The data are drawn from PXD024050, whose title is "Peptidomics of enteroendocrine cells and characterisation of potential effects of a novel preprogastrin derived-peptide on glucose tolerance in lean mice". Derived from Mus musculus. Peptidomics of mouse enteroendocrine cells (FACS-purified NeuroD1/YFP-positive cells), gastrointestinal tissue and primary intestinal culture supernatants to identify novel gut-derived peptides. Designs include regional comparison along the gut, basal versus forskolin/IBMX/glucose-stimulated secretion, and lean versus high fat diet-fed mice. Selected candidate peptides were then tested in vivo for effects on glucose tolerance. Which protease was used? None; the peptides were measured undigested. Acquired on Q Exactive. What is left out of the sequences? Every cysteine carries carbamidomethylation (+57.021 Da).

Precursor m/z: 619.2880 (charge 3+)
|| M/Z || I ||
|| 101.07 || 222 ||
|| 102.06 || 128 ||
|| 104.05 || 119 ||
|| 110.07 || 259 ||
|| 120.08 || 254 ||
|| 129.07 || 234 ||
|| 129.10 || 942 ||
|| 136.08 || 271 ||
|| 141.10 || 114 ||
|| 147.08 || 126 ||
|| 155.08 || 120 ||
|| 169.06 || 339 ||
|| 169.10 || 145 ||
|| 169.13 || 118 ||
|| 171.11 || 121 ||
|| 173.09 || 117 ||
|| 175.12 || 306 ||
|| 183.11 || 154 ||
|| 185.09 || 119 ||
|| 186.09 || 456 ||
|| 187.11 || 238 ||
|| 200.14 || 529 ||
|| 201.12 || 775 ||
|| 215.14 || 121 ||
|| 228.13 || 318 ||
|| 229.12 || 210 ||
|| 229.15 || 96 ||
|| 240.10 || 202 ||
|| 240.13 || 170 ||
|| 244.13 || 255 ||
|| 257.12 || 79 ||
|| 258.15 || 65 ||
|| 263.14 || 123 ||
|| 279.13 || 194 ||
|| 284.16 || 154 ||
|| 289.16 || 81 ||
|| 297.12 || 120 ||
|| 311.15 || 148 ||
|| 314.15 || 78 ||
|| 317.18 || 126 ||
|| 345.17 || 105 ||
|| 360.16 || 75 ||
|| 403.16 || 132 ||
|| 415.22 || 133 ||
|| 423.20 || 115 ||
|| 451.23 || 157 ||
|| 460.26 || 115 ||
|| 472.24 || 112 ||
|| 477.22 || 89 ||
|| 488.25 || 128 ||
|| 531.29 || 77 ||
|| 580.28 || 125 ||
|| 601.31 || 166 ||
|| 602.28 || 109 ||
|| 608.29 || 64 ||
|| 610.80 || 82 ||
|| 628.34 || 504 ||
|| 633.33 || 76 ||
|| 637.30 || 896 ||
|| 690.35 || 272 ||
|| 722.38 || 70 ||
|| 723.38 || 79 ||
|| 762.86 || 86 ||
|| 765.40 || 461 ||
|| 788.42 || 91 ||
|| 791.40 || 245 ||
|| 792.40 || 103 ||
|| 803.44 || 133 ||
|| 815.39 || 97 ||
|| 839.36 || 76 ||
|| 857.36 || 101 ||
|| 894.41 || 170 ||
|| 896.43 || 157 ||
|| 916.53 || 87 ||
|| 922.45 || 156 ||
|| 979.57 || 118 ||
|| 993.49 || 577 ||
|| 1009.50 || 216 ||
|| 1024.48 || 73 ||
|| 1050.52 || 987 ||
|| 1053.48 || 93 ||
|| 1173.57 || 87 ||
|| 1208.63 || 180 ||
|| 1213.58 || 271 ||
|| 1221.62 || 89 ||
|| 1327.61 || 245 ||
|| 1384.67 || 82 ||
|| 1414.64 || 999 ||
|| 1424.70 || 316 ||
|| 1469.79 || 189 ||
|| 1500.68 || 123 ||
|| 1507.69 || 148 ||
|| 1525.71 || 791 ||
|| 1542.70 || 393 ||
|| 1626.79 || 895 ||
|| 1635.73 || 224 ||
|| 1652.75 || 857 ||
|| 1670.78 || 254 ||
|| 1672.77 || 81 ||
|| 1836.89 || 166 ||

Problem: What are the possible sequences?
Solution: GQQQSNYGPMKGGSFGGR - 0.99

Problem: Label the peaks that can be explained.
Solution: 104.05 = imm. M | 120.08 = imm. F | 136.08 = imm. Y | 155.08 = internal GP | 169.06 = b2-NH3 | 175.12 = y1 | 186.09 = b2 | 257.12 = internal QQ | 289.16 = y3 | 297.12 = b3-NH3 | 314.15 = b3 | 580.28 = y6 | 637.30 = y7 | 762.86 = y15-H2O²⁺ | 765.40 = y8 | 896.43 = y9 | 993.49 = y10 | 1050.52 = y11 | 1213.58 = y12 | 1327.61 = y13 | 1414.64 = y14 | 1542.70 = y15 | 1652.75 = y16-H2O | 1670.78 = y16

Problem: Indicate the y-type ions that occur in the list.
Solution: y1, y3, y6, y7, y8, y9, y10, y11, y12, y13, y14, y15 and y16.